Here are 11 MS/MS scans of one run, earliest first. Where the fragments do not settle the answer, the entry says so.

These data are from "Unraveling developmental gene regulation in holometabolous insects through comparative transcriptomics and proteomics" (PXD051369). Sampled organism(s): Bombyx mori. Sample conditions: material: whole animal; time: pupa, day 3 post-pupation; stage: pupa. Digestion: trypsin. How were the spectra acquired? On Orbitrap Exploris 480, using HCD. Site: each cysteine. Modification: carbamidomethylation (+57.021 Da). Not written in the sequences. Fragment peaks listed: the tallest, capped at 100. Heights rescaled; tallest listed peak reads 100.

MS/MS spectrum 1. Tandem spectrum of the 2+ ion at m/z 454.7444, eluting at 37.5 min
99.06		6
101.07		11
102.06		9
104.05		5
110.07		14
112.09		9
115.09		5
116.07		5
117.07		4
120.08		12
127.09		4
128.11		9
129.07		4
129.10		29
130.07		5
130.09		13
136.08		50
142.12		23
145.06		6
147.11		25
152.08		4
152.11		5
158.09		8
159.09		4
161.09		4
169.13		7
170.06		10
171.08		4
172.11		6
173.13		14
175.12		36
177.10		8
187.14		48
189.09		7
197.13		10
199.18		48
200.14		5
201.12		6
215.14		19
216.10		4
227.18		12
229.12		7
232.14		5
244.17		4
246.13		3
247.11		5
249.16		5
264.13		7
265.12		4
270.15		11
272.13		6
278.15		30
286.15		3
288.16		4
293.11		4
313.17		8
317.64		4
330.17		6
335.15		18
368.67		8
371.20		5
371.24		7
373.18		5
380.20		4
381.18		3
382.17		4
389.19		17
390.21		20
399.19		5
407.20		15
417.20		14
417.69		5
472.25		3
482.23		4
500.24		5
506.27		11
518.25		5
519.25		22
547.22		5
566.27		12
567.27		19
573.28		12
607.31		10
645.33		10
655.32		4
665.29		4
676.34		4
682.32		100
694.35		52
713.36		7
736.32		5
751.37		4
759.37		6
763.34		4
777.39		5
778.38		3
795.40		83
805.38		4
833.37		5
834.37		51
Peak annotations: 147.11 (y(1)), 278.15 (y(2)), 407.20 (y(3)), 506.27 (y(4)), 607.31 (y(5)), 694.35 (y(6)), 795.40 (y(7)), 215.14 (b(2)), 129.10 (y(1)-H2O), 130.09 (y(1)-NH3), 389.19 (y(3)-H2O), 676.34 (y(6)-H2O), 777.39 (y(7)-H2O), 197.13 (b(2)-H2O), 187.14 (a(2)), 270.15 (internal STV-H2O), 288.16 (internal STV), 330.17 (internal TVE), 417.20 (internal STVE), 102.06 (Imm-E), 104.05 (Imm-M)
Suggested sequence: ITSTVEMK - 0.99
PTMs: none
Molecular formula: C38H69N9O14S
Explained intensity: 34%
Bond coverage: 7 of 7

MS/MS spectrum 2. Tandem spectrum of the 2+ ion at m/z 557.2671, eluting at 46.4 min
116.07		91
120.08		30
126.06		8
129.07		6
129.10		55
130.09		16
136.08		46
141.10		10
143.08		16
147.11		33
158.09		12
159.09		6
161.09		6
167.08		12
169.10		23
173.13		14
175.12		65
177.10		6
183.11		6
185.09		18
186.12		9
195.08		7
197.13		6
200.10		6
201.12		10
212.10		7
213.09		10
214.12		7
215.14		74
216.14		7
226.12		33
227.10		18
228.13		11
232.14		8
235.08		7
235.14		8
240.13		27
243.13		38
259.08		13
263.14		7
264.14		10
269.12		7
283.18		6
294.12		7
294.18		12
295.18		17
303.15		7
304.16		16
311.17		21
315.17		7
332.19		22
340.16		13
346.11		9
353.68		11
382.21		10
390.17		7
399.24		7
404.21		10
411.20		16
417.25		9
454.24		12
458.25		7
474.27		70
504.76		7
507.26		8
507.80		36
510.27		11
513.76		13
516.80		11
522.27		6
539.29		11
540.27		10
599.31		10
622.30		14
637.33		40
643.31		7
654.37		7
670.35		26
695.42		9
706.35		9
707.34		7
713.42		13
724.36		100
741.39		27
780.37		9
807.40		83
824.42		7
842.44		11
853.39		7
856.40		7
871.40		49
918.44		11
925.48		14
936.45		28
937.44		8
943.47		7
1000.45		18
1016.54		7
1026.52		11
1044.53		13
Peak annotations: 175.12 (y(1)), 304.16 (y(2)), 417.25 (y(3)), 474.27 (y(4)), 637.33 (y(5)), 724.36 (y(6)), 871.40 (y(7)), 1000.45 (y(8)), 243.13 (b(2)), 390.17 (b(3)), 158.09 (y(1)-NH3), 399.24 (y(3)-H2O), 706.35 (y(6)-H2O), 707.34 (y(6)-NH3), 353.68 (y(6)-H2O²⁺), 807.40 (y(7)-CH4SO), 853.39 (y(7)-H2O), 936.45 (y(8)-CH4SO), 215.14 (a(2)), 136.08 (Imm-Y)
Suggested sequence: LEM[Oxidation]SYGIER - 0.99
PTMs: oxidation on M3
Molecular formula: C47H76N12O17S
Explained intensity: 39%
Bond coverage: 8 of 8

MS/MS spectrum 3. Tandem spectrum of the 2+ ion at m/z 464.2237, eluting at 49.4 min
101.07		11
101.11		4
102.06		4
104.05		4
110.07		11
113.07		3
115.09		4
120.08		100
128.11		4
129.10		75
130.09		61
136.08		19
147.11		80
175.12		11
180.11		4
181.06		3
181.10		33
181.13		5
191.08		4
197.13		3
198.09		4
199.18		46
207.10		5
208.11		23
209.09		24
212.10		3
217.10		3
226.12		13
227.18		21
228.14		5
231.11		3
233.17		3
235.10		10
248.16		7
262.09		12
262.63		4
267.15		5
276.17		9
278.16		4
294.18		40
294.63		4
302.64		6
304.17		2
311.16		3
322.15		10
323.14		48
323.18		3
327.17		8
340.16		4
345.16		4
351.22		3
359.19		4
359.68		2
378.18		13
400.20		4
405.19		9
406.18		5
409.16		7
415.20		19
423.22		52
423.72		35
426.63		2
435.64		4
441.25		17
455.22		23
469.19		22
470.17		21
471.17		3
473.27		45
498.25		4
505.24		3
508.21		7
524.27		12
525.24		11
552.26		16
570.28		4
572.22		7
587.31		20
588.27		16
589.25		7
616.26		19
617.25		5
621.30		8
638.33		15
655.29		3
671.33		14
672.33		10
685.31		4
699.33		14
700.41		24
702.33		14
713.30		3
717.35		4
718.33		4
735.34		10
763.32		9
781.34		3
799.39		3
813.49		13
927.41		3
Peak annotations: 147.11 (y(1)), 294.18 (y(2)), 441.25 (y(3)), 702.33 (y(5)), 799.39 (y(6)), 400.20 (y(6)²⁺), 226.12 (b(2)), 340.16 (b(3)), 781.34 (b(6)), 129.10 (y(1)-H2O), 130.09 (y(1)-NH3), 276.17 (y(2)-H2O), 638.33 (y(5)-CH4SO), 685.31 (y(5)-NH3), 208.11 (b(2)-H2O), 209.09 (b(2)-NH3), 322.15 (b(3)-H2O), 323.14 (b(3)-NH3), 469.19 (b(4)-H2O), 470.17 (b(4)-NH3), 616.26 (b(5)-H2O), 763.32 (b(6)-H2O), 101.07 (a(1)), 455.22 (prec-H2O²⁺), 212.10 (internal PN), 262.09 (internal NM[Oxidation]), 409.16 (internal NM[Oxidation]F), 101.11 (Imm-K), 104.05 (Imm-M), 120.08 (Imm-F)
Suggested sequence: QPNM[Oxidation]FFK - 0.99
PTMs: oxidation on M4
Molecular formula: C43H62N10O11S
Explained intensity: 50%
Bond coverage: 6 of 6
Likely co-fragmented peptide: ILINPQTK [z=2] - 227.18 (b(2)), 248.16 (y(2)), 473.27 (y(4)), 587.31 (y(5)), 700.41 (y(6)), 813.49 (y(7))

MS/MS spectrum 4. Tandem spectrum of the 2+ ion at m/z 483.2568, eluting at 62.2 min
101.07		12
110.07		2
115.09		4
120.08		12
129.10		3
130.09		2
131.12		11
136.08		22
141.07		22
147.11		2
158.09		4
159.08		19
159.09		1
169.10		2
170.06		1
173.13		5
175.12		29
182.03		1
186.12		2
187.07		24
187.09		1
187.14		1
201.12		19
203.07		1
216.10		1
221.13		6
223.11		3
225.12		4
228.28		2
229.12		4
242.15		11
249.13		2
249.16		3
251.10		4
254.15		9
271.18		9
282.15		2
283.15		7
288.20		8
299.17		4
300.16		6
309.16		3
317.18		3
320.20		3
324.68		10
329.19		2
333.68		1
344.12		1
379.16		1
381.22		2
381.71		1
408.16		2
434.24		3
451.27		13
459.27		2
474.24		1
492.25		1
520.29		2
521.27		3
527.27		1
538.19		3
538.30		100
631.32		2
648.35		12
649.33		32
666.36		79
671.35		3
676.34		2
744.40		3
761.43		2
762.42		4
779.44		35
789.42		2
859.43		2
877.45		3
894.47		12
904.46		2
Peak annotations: 175.12 (y(1)), 288.20 (y(2)), 451.27 (y(3)), 538.30 (y(4)), 666.36 (y(5)), 333.68 (y(5)²⁺), 779.44 (y(6)), 894.47 (y(7)), 187.07 (b(2)), 300.16 (b(3)), 158.09 (y(1)-NH3), 271.18 (y(2)-NH3), 434.24 (y(3)-NH3), 520.29 (y(4)-H2O), 521.27 (y(4)-NH3), 648.35 (y(5)-H2O), 649.33 (y(5)-NH3), 324.68 (y(5)-H2O²⁺), 761.43 (y(6)-H2O), 762.42 (y(6)-NH3), 381.22 (y(6)-H2O²⁺), 381.71 (y(6)-NH3²⁺), 877.45 (y(7)-NH3), 282.15 (b(3)-H2O), 159.08 (a(2)), 201.12 (internal DL-CO), 216.10 (internal QS), 223.11 (internal SY-CO), 229.12 (internal DL), 242.15 (internal LQ), 251.10 (internal SY), 329.19 (internal LQS), 379.16 (internal QSY), 101.07 (Imm-Q), 136.08 (Imm-Y)
Suggested sequence: ADLQSYIR - 0.99
PTMs: none
Molecular formula: C42H68N12O14
Explained intensity: 77%
Bond coverage: 7 of 7

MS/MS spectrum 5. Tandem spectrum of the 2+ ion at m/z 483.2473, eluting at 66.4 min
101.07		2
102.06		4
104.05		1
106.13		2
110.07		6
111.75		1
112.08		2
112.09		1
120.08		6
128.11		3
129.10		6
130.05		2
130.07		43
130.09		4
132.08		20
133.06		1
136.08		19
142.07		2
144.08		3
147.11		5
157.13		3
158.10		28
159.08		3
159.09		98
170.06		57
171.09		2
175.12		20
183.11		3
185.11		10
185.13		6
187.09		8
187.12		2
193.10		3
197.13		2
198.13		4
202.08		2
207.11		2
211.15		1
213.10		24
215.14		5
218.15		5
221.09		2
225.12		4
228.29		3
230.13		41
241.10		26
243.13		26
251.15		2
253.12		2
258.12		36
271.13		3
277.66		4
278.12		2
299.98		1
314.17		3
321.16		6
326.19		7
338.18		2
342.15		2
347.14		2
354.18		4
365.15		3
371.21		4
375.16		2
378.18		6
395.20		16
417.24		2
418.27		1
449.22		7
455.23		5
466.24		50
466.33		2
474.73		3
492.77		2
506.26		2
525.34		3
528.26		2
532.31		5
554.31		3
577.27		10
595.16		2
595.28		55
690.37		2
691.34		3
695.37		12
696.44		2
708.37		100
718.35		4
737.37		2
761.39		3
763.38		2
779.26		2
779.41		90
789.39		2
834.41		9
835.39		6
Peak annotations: 175.12 (y(1)), 338.18 (y(2)), 395.20 (y(3)), 466.24 (y(4)), 595.28 (y(5)), 708.37 (y(6)), 779.41 (y(7)), 258.12 (b(2)), 371.21 (b(3)), 321.16 (y(2)-NH3), 378.18 (y(3)-NH3), 449.22 (y(4)-NH3), 577.27 (y(5)-H2O), 690.37 (y(6)-H2O), 691.34 (y(6)-NH3), 761.39 (y(7)-H2O), 230.13 (a(2)), 474.73 (prec-NH3²⁺), 157.13 (internal AI-CO), 185.13 (internal AI), 193.10 (internal GY-CO), 215.14 (internal IE-CO), 221.09 (internal GY), 225.12 (internal IE-H2O), 243.13 (internal IE), 314.17 (internal AIE), 102.06 (Imm-E), 112.09 (Imm-R-NH3), 136.08 (Imm-Y), 159.09 (Imm-W)
Suggested sequence: WAIEAGYR - 0.70 / WALEAGYR - 0.30
Leucine and isoleucine cannot be told apart here.

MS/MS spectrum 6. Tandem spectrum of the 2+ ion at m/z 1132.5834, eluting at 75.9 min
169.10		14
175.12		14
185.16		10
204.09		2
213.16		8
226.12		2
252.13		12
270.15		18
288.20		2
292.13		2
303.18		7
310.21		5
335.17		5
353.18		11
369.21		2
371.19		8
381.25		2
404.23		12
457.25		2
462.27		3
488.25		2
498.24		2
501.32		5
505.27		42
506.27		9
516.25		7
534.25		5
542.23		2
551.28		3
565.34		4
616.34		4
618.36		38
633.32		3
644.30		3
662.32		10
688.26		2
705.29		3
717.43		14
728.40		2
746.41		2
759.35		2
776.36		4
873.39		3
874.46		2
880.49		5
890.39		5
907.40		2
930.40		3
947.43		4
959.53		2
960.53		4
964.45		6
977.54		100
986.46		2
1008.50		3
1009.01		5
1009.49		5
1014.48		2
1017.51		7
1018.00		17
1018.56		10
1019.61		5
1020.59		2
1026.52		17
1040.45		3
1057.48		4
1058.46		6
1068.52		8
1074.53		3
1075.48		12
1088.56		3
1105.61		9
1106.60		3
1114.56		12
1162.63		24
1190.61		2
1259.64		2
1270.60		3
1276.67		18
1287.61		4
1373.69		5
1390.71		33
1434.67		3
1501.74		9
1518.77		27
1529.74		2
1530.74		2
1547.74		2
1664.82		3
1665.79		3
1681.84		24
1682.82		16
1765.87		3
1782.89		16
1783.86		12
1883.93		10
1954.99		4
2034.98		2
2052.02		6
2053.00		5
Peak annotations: 175.12 (y(1)), 303.18 (y(2)), 404.23 (y(3)), 505.27 (y(4)), 618.36 (y(5)), 717.43 (y(6)), 880.49 (y(7)), 977.54 (y(8)), 1105.61 (y(9)), 1162.63 (y(10)), 1276.67 (y(11)), 1390.71 (y(12)), 1518.77 (y(13)), 1681.84 (y(14)), 1782.89 (y(15)), 1883.93 (y(16)), 1954.99 (y(17)), 2052.02 (y(18)), 1026.52 (y(18)²⁺), 213.16 (b(2)), 310.21 (b(3)), 381.25 (b(4)), 746.41 (b(7)), 1547.74 (b(14)), 488.25 (y(4)-NH3), 959.53 (y(8)-H2O), 1259.64 (y(11)-NH3), 1373.69 (y(12)-NH3), 1501.74 (y(13)-NH3), 1664.82 (y(14)-NH3), 1765.87 (y(15)-NH3), 2034.98 (y(18)-NH3), 1017.51 (y(18)-H2O²⁺), 1018.00 (y(18)-NH3²⁺), 1074.53 (y(19)-NH3²⁺), 565.34 (b(6)-H2O), 728.40 (b(7)-H2O), 1270.60 (b(12)-NH3), 1529.74 (b(14)-H2O), 1530.74 (b(14)-NH3), 185.16 (a(2)), 169.10 (internal PA), 226.12 (internal QP), 252.13 (internal PAT-H2O), 270.15 (internal PAT), 292.13 (internal YQ), 371.19 (internal PATT), 534.25 (internal PATTY), 662.32 (internal PATTYQ)
Suggested sequence: VLPATTYQNNGQPYVITTQR - 0.99
PTMs: none
Molecular formula: C100H158N28O32
Explained intensity: 71%
Bond coverage: 18 of 19

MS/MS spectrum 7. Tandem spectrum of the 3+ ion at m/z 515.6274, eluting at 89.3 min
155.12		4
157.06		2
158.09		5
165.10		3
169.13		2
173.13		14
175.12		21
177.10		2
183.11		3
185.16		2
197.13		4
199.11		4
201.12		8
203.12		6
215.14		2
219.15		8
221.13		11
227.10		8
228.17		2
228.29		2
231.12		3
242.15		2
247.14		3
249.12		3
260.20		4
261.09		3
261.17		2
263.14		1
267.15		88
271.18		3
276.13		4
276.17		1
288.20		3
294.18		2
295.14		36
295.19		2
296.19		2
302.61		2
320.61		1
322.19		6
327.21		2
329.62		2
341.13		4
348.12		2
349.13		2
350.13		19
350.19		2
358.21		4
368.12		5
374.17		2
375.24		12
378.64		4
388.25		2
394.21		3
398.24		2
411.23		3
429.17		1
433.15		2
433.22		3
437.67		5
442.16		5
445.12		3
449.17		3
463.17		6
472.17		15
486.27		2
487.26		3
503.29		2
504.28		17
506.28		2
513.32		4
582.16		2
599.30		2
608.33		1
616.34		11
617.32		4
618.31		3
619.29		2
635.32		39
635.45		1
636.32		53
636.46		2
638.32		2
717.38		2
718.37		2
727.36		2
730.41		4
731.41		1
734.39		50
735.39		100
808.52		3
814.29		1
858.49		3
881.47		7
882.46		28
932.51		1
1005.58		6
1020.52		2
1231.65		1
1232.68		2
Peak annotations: 260.20 (y(2)), 388.25 (y(3)), 730.41 (y(6)), 858.49 (y(7)), 1005.58 (y(8)), 503.29 (y(8)²⁺), 1231.65 (y(10)), 616.34 (y(10)²⁺), 411.23 (y(10)³⁺), 201.12 (b(2)), 183.11 (b(2)-H2O), 296.19 (b(3)-H2O), 173.13 (a(2))
Suggested sequence: LSLPEFKDNIQLK - 0.90
PTMs: none
Molecular formula: C71H117N17O21
Explained intensity: 8%
Bond coverage: 7 of 12
Likely co-fragmented peptide: FFVMESLR [z=2] - 175.12 (y(1)), 288.20 (y(2)), 295.14 (b(2)), 375.24 (y(3)), 394.21 (b(3)), 504.28 (y(4)), 635.32 (y(5)), 734.39 (y(6))

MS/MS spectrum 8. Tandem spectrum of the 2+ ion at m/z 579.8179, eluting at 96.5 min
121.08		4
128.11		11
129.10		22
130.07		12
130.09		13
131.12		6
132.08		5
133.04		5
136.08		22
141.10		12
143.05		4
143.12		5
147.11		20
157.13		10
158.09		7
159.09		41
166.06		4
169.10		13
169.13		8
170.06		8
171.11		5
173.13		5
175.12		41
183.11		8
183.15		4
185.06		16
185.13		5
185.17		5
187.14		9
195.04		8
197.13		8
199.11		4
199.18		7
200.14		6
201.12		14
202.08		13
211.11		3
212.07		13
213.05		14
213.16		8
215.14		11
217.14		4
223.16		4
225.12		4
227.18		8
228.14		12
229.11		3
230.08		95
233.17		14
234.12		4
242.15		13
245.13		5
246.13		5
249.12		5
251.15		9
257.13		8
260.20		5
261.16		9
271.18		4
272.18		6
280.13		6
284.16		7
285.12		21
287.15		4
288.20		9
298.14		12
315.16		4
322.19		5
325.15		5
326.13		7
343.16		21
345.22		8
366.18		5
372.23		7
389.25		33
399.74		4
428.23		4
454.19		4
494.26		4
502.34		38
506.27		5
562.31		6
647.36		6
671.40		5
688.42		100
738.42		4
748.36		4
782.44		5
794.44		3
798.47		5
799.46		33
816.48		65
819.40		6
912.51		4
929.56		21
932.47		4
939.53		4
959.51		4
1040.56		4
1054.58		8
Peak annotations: 175.12 (y(1)), 288.20 (y(2)), 389.25 (y(3)), 502.34 (y(4)), 688.42 (y(5)), 816.48 (y(6)), 929.56 (y(7)), 230.08 (b(2)), 343.16 (b(3)), 158.09 (y(1)-NH3), 271.18 (y(2)-NH3), 372.23 (y(3)-NH3), 798.47 (y(6)-H2O), 399.74 (y(6)-H2O²⁺), 212.07 (b(2)-H2O), 213.05 (b(2)-NH3), 325.15 (b(3)-H2O), 326.13 (b(3)-NH3), 454.19 (b(4)-NH3), 202.08 (a(2)), 315.16 (a(3)), 187.14 (internal IT-CO), 197.13 (internal IT-H2O), 200.14 (internal NL-CO), 215.14 (internal IT), 228.14 (internal NL), 242.15 (internal LQ), 428.23 (internal LQW), 159.09 (Imm-W)
Suggested sequence: DNLQWITLR - 0.99
PTMs: none
Molecular formula: C52H83N15O15
Explained intensity: 53%
Bond coverage: 7 of 8

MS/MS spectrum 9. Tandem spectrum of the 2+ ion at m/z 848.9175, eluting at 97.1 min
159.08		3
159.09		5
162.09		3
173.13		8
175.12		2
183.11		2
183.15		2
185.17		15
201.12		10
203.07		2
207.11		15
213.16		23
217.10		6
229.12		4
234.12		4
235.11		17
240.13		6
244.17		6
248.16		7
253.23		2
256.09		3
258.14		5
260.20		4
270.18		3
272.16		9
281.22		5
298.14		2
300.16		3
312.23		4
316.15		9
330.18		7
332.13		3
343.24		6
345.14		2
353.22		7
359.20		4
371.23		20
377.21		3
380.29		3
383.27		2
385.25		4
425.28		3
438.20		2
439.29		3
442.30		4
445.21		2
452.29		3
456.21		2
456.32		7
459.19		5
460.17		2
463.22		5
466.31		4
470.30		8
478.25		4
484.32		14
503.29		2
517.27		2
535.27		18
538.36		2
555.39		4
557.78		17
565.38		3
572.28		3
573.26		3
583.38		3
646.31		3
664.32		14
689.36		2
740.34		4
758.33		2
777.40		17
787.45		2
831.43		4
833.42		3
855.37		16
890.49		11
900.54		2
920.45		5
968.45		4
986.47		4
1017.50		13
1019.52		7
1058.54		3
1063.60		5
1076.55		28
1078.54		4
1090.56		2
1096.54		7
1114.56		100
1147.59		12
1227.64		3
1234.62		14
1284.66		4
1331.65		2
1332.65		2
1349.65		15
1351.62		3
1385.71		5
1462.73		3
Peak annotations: 248.16 (y(2)), 377.21 (y(3)), 478.25 (y(4)), 535.27 (y(5)), 664.32 (y(6)), 777.40 (y(7)), 890.49 (y(8)), 1076.55 (y(10)), 1147.59 (y(11)), 1234.62 (y(12)), 1349.65 (y(13)), 1462.73 (y(14)), 235.11 (b(2)), 463.22 (b(4)), 359.20 (y(3)-H2O), 517.27 (y(5)-H2O), 646.31 (y(6)-H2O), 1058.54 (y(10)-H2O), 1331.65 (y(13)-H2O), 217.10 (b(2)-H2O), 330.18 (b(3)-H2O), 445.21 (b(4)-H2O), 207.11 (a(2)), 298.14 (internal SLD-H2O), 300.16 (internal GEI), 316.15 (internal SLD), 345.14 (internal SAGE), 1332.65 (y(13)-H2O+i)
Suggested sequence: FSLDSAGEILEGTETK - 0.99
PTMs: none
Molecular formula: C73H117N17O29
Explained intensity: 32%
Bond coverage: 12 of 15
Likely co-fragmented peptide: VLVTGLPPSGSWQDLK [z=2] - 213.16 (b(2)), 260.20 (y(2)), 312.23 (b(3)), 470.30 (b(5)), 503.29 (y(4)), 583.38 (b(6)), 689.36 (y(5)), 833.42 (y(7)), 920.45 (y(8)), 1017.50 (y(9)), 1114.56 (y(10)), 1227.64 (y(11)), 1284.66 (y(12)), 1385.71 (y(13))

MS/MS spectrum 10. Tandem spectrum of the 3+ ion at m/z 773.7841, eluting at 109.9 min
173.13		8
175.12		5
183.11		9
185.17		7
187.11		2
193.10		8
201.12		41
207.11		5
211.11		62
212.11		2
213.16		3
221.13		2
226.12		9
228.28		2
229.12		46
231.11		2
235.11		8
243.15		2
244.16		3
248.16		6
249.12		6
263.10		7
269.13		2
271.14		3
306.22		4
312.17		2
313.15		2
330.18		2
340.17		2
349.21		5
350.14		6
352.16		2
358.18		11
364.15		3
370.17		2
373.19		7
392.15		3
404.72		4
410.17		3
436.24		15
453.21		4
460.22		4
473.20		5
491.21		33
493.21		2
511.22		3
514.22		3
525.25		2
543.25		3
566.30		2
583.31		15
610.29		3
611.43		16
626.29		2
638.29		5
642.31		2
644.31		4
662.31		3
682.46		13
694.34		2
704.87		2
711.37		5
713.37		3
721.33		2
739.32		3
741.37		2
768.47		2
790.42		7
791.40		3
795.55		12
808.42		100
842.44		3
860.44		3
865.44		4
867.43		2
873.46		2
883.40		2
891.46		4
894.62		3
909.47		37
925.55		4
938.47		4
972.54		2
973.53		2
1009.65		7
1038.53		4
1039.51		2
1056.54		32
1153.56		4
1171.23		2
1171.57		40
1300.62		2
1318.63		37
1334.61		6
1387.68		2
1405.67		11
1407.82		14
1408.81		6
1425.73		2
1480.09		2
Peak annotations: 175.12 (y(1)), 611.43 (y(5)), 306.22 (y(5)²⁺), 682.46 (y(6)), 795.55 (y(7)), 894.62 (y(8)), 1009.65 (y(9)), 1407.82 (y(13)), 768.47 (y(14)²⁺), 269.13 (b(3)), 370.17 (b(4)), 1425.73 (b(14)), 713.37 (b(14)²⁺), 352.16 (b(4)-H2O), 453.21 (b(5)-H2O), 566.30 (b(6)-H2O)
Suggested sequence: GPNTTITVKPDSVDVLAPILLR - 0.90
PTMs: none
Molecular formula: C104H179N27O32
Explained intensity: 11%
Bond coverage: 10 of 21

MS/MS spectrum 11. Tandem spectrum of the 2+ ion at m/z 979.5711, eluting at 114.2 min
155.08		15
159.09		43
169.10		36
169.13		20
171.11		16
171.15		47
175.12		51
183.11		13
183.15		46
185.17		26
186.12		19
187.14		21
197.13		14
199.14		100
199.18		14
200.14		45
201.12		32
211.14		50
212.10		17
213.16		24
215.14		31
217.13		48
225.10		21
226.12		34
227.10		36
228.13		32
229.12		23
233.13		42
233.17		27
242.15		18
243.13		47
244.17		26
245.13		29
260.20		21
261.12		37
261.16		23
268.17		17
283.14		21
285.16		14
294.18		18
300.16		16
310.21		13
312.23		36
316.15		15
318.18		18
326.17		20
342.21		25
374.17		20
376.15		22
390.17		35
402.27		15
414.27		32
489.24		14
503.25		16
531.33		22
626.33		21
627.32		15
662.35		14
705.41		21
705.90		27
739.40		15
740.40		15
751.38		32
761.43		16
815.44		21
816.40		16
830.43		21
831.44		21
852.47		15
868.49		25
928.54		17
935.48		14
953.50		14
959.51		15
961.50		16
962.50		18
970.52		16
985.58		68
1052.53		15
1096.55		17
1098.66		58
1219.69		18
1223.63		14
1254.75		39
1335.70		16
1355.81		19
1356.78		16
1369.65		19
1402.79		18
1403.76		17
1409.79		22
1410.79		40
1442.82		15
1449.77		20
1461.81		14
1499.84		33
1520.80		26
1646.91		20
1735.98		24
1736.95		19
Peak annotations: 260.20 (y(2)), 402.27 (y(4)), 928.54 (y(9)), 985.58 (y(10)), 1098.66 (y(11)), 1254.75 (y(13)), 1355.81 (y(14)), 1442.82 (y(15)), 1499.84 (y(16)), 1646.91 (y(17)), 199.14 (b(2)), 312.23 (b(3)), 761.43 (b(8)), 815.44 (y(17)-NH3²⁺), 1409.79 (b(15)-H2O), 1410.79 (b(15)-NH3), 171.15 (a(2)), 285.16 (internal GLN), 300.16 (internal AVE), 318.18 (internal IFG)
Suggested sequence: VVIFGSTGVIGLNAVEAALK - 0.99
PTMs: none
Molecular formula: C90H152N22O26
Explained intensity: 25%
Bond coverage: 12 of 19